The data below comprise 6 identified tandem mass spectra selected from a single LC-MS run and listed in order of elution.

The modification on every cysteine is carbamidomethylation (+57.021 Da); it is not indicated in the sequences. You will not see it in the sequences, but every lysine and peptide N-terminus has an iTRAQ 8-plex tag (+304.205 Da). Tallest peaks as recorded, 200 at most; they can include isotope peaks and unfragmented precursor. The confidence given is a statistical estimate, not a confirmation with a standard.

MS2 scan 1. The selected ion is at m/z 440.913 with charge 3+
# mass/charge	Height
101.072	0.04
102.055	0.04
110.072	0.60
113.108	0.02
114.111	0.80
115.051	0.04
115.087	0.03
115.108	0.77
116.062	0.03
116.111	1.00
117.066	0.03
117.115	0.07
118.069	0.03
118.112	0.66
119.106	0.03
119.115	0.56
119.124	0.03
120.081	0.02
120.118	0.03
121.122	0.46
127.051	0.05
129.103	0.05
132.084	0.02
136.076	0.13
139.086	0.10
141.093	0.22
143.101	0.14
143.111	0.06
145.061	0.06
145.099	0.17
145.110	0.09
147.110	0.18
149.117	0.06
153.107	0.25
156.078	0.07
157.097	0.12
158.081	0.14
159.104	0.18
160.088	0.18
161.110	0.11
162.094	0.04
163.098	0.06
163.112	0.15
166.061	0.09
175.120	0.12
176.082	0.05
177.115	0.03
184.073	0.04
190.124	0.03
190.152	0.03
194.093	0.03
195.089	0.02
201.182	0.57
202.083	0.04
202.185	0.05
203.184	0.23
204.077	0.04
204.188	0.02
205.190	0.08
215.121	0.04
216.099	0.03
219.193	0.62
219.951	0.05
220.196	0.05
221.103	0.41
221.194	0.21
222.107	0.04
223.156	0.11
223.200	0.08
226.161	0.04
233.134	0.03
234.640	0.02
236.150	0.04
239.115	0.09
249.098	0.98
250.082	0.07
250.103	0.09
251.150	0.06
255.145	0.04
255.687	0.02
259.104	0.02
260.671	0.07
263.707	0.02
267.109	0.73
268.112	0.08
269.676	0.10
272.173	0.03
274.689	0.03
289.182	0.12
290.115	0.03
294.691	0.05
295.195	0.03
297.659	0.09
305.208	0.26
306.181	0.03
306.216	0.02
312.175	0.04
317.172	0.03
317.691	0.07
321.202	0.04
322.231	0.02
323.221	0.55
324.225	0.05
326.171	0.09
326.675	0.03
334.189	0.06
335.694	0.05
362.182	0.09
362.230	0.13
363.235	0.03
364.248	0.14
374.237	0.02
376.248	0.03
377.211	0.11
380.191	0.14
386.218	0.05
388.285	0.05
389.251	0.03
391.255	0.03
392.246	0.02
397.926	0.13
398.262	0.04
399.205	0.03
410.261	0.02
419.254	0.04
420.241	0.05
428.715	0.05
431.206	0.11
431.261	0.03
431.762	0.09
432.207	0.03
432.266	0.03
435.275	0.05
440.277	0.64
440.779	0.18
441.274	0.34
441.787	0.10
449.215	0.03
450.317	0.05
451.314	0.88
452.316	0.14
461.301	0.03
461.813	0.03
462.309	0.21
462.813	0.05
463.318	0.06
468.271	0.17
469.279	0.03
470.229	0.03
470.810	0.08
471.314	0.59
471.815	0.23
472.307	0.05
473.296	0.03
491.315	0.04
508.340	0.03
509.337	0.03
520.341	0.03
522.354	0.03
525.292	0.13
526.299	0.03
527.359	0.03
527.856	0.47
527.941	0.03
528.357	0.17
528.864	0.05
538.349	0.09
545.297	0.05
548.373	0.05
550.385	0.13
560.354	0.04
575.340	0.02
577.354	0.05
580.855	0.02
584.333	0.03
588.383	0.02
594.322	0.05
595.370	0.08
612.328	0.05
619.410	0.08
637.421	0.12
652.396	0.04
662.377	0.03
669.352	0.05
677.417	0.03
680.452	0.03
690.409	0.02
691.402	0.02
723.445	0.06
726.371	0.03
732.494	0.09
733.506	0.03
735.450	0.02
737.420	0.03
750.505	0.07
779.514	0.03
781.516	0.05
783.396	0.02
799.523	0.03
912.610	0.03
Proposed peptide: YGSGGGSK [0.90]
Mods: only the fixed ones
Calculated monoisotopic mass: 1319.7295 Da
Share of listed intensity explained: 29%
Cleavages seen: 7 of 7
Observed mass: 1319.717 Da
Fragment ions:
reporter ion 113.108
reporter ion 114.111
reporter ion 115.108
reporter ion 116.111
reporter ion 117.115
reporter ion 118.112
reporter ion 119.106
reporter ion 119.115
reporter ion 120.118
reporter ion 121.122
imm Y 136.076
y1++ 226.161
y2-H2O++ 260.671
y2++ 269.676
y3-H2O++ 289.182
y4-H2O++ 317.691
y1 451.314
y1 isotope 452.316
b1 468.271
y2-H2O 520.341
b2 525.292
b2 isotope 526.299
y2 538.349
y3-H2O 577.354
a3 584.333
b3-H2O 594.322
y3 595.370
b3 612.328
y4 652.396
b4 669.352
y5-H2O 691.402
b5 726.371
b6 783.396

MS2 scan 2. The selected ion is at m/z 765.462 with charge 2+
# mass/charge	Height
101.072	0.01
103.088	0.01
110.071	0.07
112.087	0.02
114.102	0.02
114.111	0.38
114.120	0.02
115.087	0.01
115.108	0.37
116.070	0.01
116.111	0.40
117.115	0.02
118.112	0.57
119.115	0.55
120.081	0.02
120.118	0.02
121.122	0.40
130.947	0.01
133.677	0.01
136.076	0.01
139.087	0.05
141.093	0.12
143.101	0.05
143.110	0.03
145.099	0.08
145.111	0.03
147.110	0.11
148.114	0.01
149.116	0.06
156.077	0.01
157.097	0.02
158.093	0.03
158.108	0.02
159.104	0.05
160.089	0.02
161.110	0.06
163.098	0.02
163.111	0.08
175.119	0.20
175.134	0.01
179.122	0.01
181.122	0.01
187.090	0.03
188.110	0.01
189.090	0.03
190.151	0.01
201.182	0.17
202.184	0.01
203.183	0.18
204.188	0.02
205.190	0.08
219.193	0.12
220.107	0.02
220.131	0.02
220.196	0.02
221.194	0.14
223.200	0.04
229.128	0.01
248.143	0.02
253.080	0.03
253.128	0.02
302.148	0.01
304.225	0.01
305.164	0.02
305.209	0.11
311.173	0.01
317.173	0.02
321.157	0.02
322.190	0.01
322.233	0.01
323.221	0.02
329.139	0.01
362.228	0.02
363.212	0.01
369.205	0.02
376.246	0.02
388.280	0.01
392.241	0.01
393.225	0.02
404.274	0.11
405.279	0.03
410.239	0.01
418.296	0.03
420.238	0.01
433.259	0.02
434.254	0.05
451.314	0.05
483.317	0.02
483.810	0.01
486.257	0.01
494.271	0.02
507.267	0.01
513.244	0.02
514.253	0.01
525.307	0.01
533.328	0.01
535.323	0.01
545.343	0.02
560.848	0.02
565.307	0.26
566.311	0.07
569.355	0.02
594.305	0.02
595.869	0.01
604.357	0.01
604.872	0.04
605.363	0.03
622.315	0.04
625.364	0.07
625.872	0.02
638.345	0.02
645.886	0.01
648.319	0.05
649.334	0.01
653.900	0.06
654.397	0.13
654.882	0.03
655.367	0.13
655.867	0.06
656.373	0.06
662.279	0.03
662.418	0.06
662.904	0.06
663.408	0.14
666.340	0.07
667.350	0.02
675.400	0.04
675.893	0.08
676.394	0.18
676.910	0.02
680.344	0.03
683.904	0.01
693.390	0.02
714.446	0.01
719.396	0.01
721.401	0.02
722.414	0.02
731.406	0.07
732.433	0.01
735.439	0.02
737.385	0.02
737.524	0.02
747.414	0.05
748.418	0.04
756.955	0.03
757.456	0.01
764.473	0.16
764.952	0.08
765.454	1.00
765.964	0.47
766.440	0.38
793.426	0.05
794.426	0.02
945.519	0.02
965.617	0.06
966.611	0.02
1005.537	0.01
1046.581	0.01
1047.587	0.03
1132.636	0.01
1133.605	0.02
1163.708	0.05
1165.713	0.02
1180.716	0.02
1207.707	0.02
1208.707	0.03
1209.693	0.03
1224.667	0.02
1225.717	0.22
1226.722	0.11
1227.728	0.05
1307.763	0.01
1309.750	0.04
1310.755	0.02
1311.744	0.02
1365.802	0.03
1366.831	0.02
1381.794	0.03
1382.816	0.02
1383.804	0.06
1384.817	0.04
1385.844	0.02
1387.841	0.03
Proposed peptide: KLDATAFR [0.99]
Mods: only the fixed ones
Calculated monoisotopic mass: 1528.9187 Da
Share of listed intensity explained: 33%
Cleavages seen: 7 of 7
Observed mass: 1528.909 Da
Fragment ions:
imm R-NH3 112.087
reporter ion 114.102
reporter ion 114.111
reporter ion 114.120
reporter ion 115.108
reporter ion 116.111
reporter ion 117.115
reporter ion 118.112
reporter ion 119.115
reporter ion 120.118
reporter ion 121.122
y1-NH3 158.093
y1 175.119
y2-NH3 305.164
y2 322.190
y3 393.225
y4 494.271
b5-NH3++ 560.848
y5 565.307
y5 isotope 566.311
b5++ 569.355
b6-H2O++ 595.869
b6++ 604.872
y6 680.344
b1 737.524
parent-NH3++ 756.955
parent-NH3++ isotope 757.456
y7 793.426
y7 isotope 794.426
b3 965.617

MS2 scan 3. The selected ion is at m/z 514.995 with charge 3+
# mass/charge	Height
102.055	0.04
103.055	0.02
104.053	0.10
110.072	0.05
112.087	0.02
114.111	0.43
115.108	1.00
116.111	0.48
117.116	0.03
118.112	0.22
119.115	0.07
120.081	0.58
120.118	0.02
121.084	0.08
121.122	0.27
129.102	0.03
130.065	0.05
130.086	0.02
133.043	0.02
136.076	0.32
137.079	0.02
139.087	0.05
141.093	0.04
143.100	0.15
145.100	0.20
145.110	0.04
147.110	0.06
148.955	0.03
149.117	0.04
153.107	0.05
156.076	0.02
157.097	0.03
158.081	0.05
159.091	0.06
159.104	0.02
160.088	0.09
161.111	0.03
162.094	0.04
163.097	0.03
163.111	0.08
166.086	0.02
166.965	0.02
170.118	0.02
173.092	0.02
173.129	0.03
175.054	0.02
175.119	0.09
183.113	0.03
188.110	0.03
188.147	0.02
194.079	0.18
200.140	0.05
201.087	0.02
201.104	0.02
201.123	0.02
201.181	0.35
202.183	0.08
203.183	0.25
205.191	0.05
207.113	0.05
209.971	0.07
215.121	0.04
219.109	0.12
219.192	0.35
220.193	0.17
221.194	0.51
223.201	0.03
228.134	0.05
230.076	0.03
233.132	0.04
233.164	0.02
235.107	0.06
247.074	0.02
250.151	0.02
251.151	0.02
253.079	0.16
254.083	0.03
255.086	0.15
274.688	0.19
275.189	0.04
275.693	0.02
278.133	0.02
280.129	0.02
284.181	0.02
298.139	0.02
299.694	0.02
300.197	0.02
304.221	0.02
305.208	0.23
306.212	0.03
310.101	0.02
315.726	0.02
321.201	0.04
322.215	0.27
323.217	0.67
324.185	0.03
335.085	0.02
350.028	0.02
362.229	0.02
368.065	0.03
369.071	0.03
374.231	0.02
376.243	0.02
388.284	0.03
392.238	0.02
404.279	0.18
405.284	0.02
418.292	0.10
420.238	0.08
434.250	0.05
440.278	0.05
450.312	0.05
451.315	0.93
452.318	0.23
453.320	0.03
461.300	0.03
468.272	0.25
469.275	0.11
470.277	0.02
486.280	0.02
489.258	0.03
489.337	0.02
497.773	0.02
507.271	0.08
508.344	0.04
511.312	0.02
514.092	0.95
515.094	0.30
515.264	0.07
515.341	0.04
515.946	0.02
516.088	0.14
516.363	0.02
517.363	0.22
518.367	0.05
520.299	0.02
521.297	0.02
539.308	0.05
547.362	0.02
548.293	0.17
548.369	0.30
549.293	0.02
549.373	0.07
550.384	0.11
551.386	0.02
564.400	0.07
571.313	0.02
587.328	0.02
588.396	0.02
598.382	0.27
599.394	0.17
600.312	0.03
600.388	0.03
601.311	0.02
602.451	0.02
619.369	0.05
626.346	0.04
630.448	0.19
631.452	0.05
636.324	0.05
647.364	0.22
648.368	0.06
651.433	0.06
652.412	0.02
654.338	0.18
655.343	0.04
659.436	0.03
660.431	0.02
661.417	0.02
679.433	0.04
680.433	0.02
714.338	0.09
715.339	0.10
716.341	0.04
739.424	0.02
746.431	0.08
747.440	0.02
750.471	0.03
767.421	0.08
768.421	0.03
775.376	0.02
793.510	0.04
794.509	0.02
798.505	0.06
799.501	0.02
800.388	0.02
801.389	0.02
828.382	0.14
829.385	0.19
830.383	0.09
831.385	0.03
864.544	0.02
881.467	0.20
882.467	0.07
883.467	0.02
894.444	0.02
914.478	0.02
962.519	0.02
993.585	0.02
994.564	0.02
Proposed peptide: VIIYAEVK [0.99]
Mods: only the fixed ones
Calculated monoisotopic mass: 1541.9642 Da
Share of listed intensity explained: 28%
Cleavages seen: 7 of 7
Observed mass: 1541.963 Da
Fragment ions:
imm E 102.055
reporter ion 114.111
reporter ion 115.108
reporter ion 116.111
reporter ion 117.116
reporter ion 118.112
reporter ion 119.115
reporter ion 120.118
reporter ion 121.122
imm Y 136.076
imm Y isotope 137.079
b1 404.279
b1 isotope 405.284
y1 451.315
y1 isotope 452.318
y1 2nd isotope 453.320
b2 517.363
b2 isotope 518.367
y2 550.384
y2 isotope 551.386
a3 602.451
b3 630.448
b3 isotope 631.452
y3-H2O 661.417
y3 679.433
y3 isotope 680.433
y4 750.471
b4 793.510
b4 isotope 794.509
b5 864.544
b6 993.585

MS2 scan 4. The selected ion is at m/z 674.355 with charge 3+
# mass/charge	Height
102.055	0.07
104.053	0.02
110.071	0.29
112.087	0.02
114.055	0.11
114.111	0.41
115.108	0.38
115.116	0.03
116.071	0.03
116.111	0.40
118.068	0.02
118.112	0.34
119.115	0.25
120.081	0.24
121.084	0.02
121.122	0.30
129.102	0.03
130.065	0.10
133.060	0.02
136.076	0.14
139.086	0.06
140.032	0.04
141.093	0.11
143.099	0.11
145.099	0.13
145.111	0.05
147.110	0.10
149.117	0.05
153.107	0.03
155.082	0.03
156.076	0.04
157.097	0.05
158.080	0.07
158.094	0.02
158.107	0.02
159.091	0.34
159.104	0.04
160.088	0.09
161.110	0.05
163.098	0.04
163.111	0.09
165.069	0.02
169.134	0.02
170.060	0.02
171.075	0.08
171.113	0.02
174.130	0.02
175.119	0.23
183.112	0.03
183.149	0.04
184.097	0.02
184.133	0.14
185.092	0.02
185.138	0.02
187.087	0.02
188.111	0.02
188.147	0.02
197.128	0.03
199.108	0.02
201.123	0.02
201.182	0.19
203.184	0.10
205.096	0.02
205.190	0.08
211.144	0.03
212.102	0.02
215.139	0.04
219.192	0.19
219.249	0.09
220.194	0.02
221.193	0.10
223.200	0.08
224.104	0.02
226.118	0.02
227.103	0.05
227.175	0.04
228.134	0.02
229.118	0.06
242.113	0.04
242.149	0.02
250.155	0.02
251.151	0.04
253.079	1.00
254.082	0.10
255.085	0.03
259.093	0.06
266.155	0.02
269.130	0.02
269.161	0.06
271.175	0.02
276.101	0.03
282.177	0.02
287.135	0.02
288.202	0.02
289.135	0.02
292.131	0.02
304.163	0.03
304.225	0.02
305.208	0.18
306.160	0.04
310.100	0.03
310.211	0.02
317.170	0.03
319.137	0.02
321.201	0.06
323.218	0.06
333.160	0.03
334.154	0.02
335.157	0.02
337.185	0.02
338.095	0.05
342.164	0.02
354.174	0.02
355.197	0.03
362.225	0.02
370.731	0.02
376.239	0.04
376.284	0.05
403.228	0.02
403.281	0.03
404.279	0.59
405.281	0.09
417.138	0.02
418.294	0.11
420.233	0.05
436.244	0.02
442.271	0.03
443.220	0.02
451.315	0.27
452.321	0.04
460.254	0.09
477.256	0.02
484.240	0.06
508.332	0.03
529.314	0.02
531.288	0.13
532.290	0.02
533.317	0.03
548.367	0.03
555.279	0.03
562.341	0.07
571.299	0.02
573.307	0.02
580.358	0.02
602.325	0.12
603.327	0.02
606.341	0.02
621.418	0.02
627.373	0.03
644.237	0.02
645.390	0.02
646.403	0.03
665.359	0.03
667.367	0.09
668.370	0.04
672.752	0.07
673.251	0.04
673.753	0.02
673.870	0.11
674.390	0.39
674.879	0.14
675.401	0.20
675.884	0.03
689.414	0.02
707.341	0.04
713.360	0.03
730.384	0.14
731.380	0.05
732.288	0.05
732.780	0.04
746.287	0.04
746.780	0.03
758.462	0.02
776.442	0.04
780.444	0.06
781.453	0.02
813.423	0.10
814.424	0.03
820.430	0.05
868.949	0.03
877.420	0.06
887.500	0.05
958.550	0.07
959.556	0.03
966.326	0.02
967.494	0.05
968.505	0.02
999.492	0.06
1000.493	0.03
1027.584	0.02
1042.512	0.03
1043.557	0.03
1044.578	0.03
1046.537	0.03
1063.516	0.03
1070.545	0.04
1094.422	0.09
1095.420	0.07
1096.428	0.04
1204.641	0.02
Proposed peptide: VPGSLEAWM(+15.99)QAAGVER [0.99]
Mods: oxidation on M9
Calculated monoisotopic mass: 2020.0355 Da
Share of listed intensity explained: 34%
Cleavages seen: 12 of 15
Observed mass: 2020.043 Da
Fragment ions:
imm E 102.055
imm M 104.053
imm R-NH3 112.087
reporter ion 114.111
reporter ion 115.108
reporter ion 115.116
reporter ion 116.111
reporter ion 118.112
reporter ion 119.115
reporter ion 121.122
y1-NH3 158.094
imm W 159.091
y1 175.119
int. PGS-H2O 224.104
int. AGV 228.134
int. PGS 242.113
y2-NH3 287.135
y2 304.163
int. PGSL 355.197
a1 376.284
y3 403.228
b1 404.279
b1 isotope 405.281
y4-NH3 443.220
y4 460.254
int. PGSLE 484.240
y5 531.288
y5 isotope 532.290
int. PGSLEA 555.279
y6 602.325
y6 isotope 603.327
b4-H2O 627.373
b4 645.390
y7-NH3 713.360
y7 730.384
y7 isotope 731.380
b5 758.462
y8-CH4SO 813.423
y8-CH4SO isotope 814.424
y8 877.420
b7 958.550
b7 isotope 959.556

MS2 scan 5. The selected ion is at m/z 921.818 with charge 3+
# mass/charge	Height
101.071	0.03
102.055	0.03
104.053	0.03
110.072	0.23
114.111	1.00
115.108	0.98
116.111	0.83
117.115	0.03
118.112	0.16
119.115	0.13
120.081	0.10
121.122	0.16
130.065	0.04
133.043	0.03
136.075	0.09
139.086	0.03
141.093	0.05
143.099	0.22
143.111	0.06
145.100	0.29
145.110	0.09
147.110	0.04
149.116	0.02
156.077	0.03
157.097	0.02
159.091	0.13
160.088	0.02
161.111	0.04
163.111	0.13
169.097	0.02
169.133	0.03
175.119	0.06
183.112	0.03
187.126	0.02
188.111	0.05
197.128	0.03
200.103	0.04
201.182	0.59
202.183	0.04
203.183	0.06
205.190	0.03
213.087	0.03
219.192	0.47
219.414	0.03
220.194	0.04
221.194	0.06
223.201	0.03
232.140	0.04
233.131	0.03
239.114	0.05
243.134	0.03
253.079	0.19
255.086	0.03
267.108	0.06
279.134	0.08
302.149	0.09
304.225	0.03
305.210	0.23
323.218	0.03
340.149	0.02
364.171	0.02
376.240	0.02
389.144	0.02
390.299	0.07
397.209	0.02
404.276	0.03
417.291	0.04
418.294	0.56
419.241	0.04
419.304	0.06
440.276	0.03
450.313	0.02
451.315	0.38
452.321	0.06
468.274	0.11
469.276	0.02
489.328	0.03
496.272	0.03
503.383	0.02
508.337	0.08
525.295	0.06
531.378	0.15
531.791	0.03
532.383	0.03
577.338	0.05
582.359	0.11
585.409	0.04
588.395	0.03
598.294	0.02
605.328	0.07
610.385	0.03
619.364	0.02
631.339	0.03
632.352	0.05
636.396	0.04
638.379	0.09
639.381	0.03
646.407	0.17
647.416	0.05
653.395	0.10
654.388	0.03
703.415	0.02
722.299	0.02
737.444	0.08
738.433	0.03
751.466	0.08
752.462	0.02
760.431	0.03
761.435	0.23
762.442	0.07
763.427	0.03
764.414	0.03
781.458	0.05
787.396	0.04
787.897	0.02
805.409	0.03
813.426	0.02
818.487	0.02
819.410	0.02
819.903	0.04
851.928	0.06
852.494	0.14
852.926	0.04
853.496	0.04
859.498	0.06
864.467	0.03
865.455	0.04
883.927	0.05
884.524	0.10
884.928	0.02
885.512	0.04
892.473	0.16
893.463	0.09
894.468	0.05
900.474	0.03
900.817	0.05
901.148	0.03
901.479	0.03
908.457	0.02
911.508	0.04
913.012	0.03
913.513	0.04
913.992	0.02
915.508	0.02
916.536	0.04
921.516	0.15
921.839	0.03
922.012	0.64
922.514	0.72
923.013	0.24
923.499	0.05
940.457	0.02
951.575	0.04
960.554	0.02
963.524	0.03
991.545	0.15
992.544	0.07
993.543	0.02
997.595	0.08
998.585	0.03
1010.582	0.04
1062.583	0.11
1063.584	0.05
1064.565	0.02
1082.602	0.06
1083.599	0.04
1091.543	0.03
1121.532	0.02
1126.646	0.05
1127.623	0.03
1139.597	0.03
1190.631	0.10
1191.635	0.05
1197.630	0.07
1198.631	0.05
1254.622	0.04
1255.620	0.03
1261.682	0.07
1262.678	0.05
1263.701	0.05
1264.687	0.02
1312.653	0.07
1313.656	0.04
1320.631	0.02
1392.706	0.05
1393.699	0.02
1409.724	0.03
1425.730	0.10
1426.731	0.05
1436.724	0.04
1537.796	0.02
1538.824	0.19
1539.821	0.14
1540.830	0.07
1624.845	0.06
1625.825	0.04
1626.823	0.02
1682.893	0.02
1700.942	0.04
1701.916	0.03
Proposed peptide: YGIICVEDM(+15.99)VHEIFTQGK [0.99]
Mods: oxidation on M9
Calculated monoisotopic mass: 2762.4233 Da
Share of listed intensity explained: 34%
Cleavages seen: 16 of 17
Observed mass: 2762.432 Da
Fragment ions:
imm Q 101.071
imm E 102.055
imm M 104.053
imm H 110.072
reporter ion 114.111
reporter ion 115.108
reporter ion 116.111
reporter ion 117.115
reporter ion 118.112
reporter ion 119.115
reporter ion 121.122
imm C(cam) 133.043
imm Y 136.075
whole tag 305.210
a1 440.276
y1 451.315
y1 isotope 452.321
b1 468.274
b1 isotope 469.276
y2 508.337
b2 525.295
a3 610.385
y3-NH3 619.364
y8++ 632.352
y3 636.396
b3 638.379
b3 isotope 639.381
y4 737.444
b4 751.466
b11++ 819.410
b12++ 883.927
y5 884.524
parent-CH4SO+++ 900.474
parent-CH4SO+++ isotope 900.817
parent-CH4SO+++ 2nd isotope 901.148
parent-CH4SO+++ 3rd isotope 901.479
b5 911.508
b13++ 940.457
y6 997.595
b6 1010.582
y7 1126.646
b7 1139.597
b8 1254.622
b8 isotope 1255.620
y8 1263.701
y11 1624.845
Likely co-fragmented peptide: LIDDMVAQAMK, charge 2, m/z 922.02; its peaks: b2 531.378, y2 582.359, b3 646.407, y3 653.395, b4 761.435, y4 781.458, y5 852.494, b5 892.473, b6 991.545, b7 1062.583, y7 1082.602, b8 1190.631, y8 1197.630, b9 1261.682, y9 1312.653, b10 1392.706, y10 1425.730

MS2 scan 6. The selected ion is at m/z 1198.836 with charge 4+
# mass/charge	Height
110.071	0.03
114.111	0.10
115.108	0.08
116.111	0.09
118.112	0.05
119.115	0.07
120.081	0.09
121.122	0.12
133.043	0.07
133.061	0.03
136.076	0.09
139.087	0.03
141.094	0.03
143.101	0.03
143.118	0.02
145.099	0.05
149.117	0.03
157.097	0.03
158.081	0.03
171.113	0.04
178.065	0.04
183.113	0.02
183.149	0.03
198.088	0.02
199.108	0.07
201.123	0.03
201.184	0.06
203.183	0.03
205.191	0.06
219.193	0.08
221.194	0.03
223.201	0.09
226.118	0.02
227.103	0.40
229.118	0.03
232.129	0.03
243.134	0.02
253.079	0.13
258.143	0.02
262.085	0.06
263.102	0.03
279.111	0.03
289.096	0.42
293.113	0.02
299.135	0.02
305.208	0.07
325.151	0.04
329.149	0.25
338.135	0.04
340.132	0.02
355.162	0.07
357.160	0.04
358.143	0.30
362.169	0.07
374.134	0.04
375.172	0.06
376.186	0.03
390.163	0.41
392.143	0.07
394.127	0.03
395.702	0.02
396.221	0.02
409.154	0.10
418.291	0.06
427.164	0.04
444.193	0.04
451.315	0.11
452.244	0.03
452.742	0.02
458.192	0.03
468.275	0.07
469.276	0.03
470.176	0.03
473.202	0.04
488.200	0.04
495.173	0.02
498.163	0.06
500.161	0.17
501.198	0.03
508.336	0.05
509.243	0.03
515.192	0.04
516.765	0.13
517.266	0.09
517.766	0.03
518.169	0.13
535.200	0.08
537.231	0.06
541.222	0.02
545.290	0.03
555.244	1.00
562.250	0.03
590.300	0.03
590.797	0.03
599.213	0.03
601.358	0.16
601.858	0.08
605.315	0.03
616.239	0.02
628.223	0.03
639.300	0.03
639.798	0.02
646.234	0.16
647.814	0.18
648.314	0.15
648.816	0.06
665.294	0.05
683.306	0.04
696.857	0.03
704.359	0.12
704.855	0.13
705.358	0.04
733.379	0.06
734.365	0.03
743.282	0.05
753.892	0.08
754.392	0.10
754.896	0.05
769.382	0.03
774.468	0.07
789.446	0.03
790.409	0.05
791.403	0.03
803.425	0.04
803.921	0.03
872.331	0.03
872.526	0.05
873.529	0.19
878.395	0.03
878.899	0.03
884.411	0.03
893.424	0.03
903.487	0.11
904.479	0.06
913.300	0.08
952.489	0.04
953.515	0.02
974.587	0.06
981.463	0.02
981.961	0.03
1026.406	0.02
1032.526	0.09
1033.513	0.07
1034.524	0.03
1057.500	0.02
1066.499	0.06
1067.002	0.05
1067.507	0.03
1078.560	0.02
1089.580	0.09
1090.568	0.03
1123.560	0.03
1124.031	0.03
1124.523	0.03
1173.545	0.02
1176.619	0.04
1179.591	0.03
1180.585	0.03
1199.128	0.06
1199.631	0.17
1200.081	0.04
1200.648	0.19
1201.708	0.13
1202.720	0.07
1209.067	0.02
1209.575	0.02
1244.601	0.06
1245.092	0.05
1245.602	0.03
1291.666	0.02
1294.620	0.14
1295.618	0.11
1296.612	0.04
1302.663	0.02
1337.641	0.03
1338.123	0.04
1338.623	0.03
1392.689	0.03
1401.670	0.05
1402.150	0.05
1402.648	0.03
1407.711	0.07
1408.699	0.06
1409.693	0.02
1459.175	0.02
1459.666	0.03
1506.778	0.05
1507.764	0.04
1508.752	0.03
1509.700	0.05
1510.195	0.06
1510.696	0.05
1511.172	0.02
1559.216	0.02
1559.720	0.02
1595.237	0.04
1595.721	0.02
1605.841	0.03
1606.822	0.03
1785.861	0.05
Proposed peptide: GNEQGLEFDLVVAVTDGAADAAVDGLHENTEFNHYGSHGK [0.90]
Mods: only the fixed ones
Calculated monoisotopic mass: 4791.3262 Da
Share of listed intensity explained: 14%
Cleavages seen: 14 of 39
Observed mass: 4791.315 Da
Fragment ions:
imm H 110.071
reporter ion 114.111
reporter ion 115.108
reporter ion 116.111
reporter ion 118.112
reporter ion 119.115
reporter ion 121.122
imm Y 136.076
y1 451.315
y2 508.336
y7++ 545.290
b3 605.315
b4 733.379
y5 789.446
b5 790.409
b6 903.487
b7 1032.526
y16-NH3++ 1057.500
y7 1089.580
b8 1179.591
b8 isotope 1180.585
b9 1294.620
b9 isotope 1295.618
b9 2nd isotope 1296.612
b10 1407.711
b11 1506.778
b12 1605.841

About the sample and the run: Sample origin: Penaeus vannamei. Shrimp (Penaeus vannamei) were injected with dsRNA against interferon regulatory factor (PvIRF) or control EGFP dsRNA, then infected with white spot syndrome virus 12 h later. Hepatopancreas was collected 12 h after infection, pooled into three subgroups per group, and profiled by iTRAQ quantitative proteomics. Proteins were proteolysed with trypsin. Measurements were performed with Q Exactive HF as the instrument.